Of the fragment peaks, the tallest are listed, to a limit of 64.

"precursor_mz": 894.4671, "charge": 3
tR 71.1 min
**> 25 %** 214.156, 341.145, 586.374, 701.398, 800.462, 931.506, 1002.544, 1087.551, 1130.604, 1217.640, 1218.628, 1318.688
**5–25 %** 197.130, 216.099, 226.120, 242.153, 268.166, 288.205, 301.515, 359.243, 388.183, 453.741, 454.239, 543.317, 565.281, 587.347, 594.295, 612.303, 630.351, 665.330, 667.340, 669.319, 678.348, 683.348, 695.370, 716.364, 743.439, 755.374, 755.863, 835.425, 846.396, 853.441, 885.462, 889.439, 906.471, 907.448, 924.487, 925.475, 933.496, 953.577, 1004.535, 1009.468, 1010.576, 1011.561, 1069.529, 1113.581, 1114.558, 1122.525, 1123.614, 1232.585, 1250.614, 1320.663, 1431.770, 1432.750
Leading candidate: QLPQDLGTAYYLTSQAMVDNLALR [99%]
Modified residues: none
Theoretical neutral mass: 2680.3531 Da
Precursor mass error: +9.8 ppm
Bonds covered: 16 of 23
Source protein: Enoyl-CoA hydratase domain-containing protein 3, mitochondrial (ECHDC3, Q96DC8)
Position in protein: 258-281
Taxon: Homo sapiens
Order taken from the database: Q1-L2, P3-L6, G7-T8, N20-L21, L23-R24
Interpreted peaks: y8 (931.506) | y9 (1002.544) | y6 (701.398) | y7 (800.462) | y12 (1318.688) | y11 (1217.640) | y5 (586.374) | y10 (1130.604) | b10 (1087.551) | a2 (214.156) | b9 (924.487) | int. PQDLGT (612.303) | b9-H2O (906.471) | y3 (359.243) | b11 (1250.614) | y2 (288.205) | b2 (242.153) | int. PQ (226.120) | b10-H2O (1069.529) | b6 (695.370) | y10-NH3 (1113.581) | y13 (1431.770) | b6-NH3 (678.348) | b9-NH3 (907.448) | int. SQ (216.099) | b8 (853.441) | int. TSQA (388.183)

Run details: Species: Homo sapiens. Sample details: material: kidney biopsy, formalin-fixed paraffin-embedded; clinical group: focal segmental glomerulosclerosis (children). Digestion was done with trypsin. These are HCD spectra acquired on Q Exactive HF.